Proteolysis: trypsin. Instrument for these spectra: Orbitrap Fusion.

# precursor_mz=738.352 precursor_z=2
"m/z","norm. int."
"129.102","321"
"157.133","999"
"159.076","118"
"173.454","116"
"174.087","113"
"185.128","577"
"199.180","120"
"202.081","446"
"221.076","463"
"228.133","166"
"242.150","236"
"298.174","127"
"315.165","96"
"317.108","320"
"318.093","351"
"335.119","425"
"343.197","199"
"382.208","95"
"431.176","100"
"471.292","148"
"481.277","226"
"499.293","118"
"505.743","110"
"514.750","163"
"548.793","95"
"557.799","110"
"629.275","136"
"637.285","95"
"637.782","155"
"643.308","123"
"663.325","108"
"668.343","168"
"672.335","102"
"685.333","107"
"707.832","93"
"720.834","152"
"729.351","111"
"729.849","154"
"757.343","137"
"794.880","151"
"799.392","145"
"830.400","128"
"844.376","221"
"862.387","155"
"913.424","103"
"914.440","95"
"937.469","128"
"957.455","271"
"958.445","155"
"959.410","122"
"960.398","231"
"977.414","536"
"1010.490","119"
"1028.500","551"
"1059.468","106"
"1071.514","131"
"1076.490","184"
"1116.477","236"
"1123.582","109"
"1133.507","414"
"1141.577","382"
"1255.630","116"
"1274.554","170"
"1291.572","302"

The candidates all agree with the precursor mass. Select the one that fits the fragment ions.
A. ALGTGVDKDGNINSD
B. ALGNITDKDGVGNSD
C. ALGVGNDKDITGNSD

Answer: A
Ion matches (b and y): 15 for A, 7 for B and 7 for C.

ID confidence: confident, 99%
Fragment annotation:
mz,ion
157.133,a2
159.076,GT internal
174.087,NS-28 internal
185.128,b2
202.081,NS internal
221.076,y2
228.133,NI internal
242.150,b3
315.165,INS internal
317.108,y3-18
318.093,y3-17
335.119,y3
343.197,b4
382.208,b5-18
431.176,y4-17
471.292,a6
481.277,b6-18
499.293,b6
505.743,b11-18(2+)
514.750,b11(2+)
637.285,y13-18(2+)
637.782,y13-17(2+)
663.325,b14-17(2+)
729.351,p-18(2+)
729.849,p-18(2+) iso1
844.376,y8-18
862.387,y8
959.410,y9-18
960.398,y9-17
977.414,y9
1010.490,b11-18
1028.500,b11
1059.468,y10-17
1076.490,y10
1116.477,y11-17
1123.582,b12-18
1133.507,y11
1141.577,b12
1255.630,b13
1274.554,y13-17
1291.572,y13